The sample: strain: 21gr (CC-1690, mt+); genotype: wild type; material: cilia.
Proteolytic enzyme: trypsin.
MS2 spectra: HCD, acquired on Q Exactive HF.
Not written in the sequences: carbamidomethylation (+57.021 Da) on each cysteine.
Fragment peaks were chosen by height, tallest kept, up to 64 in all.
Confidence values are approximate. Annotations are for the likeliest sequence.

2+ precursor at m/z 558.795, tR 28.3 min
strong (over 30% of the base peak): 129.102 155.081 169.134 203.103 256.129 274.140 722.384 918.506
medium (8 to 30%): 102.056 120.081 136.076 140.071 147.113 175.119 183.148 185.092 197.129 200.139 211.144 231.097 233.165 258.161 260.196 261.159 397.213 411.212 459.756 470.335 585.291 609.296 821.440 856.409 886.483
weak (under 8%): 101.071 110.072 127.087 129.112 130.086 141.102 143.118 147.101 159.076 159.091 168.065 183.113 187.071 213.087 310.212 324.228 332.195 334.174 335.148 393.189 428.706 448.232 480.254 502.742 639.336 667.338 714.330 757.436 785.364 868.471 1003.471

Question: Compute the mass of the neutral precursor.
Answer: Take the m/z, subtract 1.00728, multiply what remains by 2, and you get 1115.575 Da.

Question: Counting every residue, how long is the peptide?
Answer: Residue count: 10.

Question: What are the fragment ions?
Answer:
147.113 y1 +K
260.196 y2 +L
470.335 y4 +PL
757.436 y7 +GET
886.483 y8 +E
231.097 b2 +TE
129.102 y1-H2O
130.086 y1-NH3
868.471 y8-H2O
213.087 b2-H2O
203.103 a2
102.056 Imm-E

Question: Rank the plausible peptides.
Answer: TEEGETPLLK - 99%